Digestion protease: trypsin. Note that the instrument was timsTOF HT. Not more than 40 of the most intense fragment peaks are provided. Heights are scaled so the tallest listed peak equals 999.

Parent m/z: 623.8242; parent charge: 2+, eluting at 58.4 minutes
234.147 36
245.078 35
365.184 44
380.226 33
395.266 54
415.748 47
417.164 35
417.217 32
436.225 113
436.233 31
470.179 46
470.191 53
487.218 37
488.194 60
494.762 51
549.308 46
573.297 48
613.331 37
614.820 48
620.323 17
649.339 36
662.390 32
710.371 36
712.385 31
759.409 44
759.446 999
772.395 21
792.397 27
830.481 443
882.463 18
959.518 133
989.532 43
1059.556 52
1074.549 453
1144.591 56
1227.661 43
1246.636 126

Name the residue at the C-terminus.
Lysine, written K.

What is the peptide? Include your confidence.
  TAN[Deamidated]EAPLLAMSK (99%)

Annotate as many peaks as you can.
234.147 y2
365.184 y3
436.225 y4
549.308 y5
662.390 y6
759.446 y7
380.226 y7++
830.481 y8
415.748 y8++
959.518 y9
1074.549 y10
573.297 y11++
417.164 b4
488.194 b5
882.463 b9
470.191 b5-H2O
614.820 precursor-H2O++
1246.636 precursor
245.078 N[Deamidated]E internal
395.266 APLL internal

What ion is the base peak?
m/z: 759.446 | Ion: y7 | Description: the last 7 residues (PLLAMSK), charge 1+

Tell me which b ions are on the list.
b4, b5 and b9.